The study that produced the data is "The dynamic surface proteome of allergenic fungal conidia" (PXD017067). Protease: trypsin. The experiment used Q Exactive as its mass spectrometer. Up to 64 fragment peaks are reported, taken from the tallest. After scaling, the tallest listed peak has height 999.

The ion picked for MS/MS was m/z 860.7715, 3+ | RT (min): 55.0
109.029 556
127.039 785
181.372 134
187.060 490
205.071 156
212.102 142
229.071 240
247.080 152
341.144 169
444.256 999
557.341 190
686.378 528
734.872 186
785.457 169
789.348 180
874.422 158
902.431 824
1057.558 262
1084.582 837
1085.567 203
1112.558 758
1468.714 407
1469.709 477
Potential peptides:
  DARGSASGSLPIPNEAGNTVEIPATR	probable
Elemental formula: C107H178N34O40 | Theoretical neutral mass: 2579.2940 Da | Mass error: -0.5 ppm | Explained intensity: 59% | Bond coverage: 8 of 25 | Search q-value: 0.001
Matched peaks:
109.029 556 ?
127.039 785 ?
181.372 134 ?
187.060 490 ?
205.071 156 ?
212.102 142 PN internal
229.071 240 ?
247.080 152 ?
341.144 169 PNE internal
444.256 999 y4
557.341 190 y5
686.378 528 y6
734.872 186 y14(2+)
785.457 169 y7
789.348 180 b9
874.422 158 ?
902.431 824 b10
1057.558 262 y10
1084.582 837 ?
1085.567 203 ?
1112.558 758 b12
1468.714 407 y14
1469.709 477 y14 iso1